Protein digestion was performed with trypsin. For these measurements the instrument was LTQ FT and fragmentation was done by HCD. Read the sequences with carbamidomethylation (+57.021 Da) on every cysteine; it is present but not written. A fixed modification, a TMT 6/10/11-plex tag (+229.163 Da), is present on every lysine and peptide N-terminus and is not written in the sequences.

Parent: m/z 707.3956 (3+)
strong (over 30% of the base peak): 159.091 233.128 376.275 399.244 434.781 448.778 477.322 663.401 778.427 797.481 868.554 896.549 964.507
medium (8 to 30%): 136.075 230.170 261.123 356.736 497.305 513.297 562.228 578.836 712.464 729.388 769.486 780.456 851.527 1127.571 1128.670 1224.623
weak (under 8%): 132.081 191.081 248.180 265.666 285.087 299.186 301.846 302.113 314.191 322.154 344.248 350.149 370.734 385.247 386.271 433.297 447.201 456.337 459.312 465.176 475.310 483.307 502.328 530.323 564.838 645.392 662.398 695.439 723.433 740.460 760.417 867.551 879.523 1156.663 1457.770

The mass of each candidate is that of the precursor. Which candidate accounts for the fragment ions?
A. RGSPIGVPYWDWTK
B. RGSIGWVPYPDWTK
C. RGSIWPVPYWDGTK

Pick A, RGSPIGVPYWDWTK.

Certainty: 0.99
What each peak is: imm(Y) = 136.075, imm(W) = 159.091, whole tag = 230.170, internal PY-CO = 233.128, internal PY = 261.123, b3++ = 265.666, internal WD = 302.113, b4++ = 314.191, internal YW-CO = 322.154, internal YW = 350.149, b5++ = 370.734, y1 = 376.275, b1 = 386.271, b6++ = 399.244, internal PYW = 447.201, b7++ = 448.778, y2-H2O = 459.312, internal YWD = 465.176, y2 = 477.322, b8++ = 497.305, a3 = 502.328, b3-NH3 = 513.297, b3 = 530.323, internal PYWD = 562.228, b9++ = 578.836, y3-H2O = 645.392, y3 = 663.401, a5 = 712.464, b5-NH3 = 723.433, b11++ = 729.388, b5 = 740.460, y4-H2O = 760.417, a6 = 769.486, y4 = 778.427, b6-NH3 = 780.456, b6 = 797.481, a7 = 868.554, b7-NH3 = 879.523, b7 = 896.549, y5 = 964.507, y6 = 1127.571, a9 = 1128.670, b9 = 1156.663, y7 = 1224.623, b11 = 1457.770